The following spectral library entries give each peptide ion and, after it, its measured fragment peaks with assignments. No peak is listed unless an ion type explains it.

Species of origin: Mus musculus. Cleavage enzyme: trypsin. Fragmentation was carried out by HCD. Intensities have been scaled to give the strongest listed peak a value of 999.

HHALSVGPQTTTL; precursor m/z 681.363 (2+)
101.071 183 Q immonium
110.072 739 H immonium
127.087 167 int(GP-CO)
155.081 164 int(GP)
175.108 198 int(TT-CO)
185.092 569 int(TT-H2O)
203.103 354 int(TT)
209.103 133 int(HA)
215.139 309 y2-H2O
226.118 514 int(PQ)
233.149 698 y2
275.125 999 b2
283.140 336 int(GPQ)
309.155 282 int(PQT-H2O)
327.166 183 int(PQT)
328.151 338 b3-H2O
346.162 342 b3
351.687 145 b7++
384.188 131 int(GPQT)
400.217 138 b8++
459.246 423 b4
464.243 455 b9++
505.762 420 b10-H2O++
514.766 166 b10++
528.267 271 b5-H2O
546.278 200 b5
556.282 214 b11-H2O++
606.808 137 b12-H2O++
627.336 626 b6-H2O
645.347 574 b6
684.357 199 b7-H2O
702.369 769 b7
927.479 449 b9
ID confidence: 0.99

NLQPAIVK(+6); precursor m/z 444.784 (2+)
101.071 240 Q immonium
135.122 559 y1-H2O
136.106 145 y1-NH3
153.133 314 y1
200.139 999 a2
228.134 211 b2
252.201 250 y2
282.181 301 int(PAI)
356.192 107 b3
365.285 93 y3
381.249 111 int(PAIV)
533.375 566 y5
644.406 304 y6-NH3
ID confidence: 0.99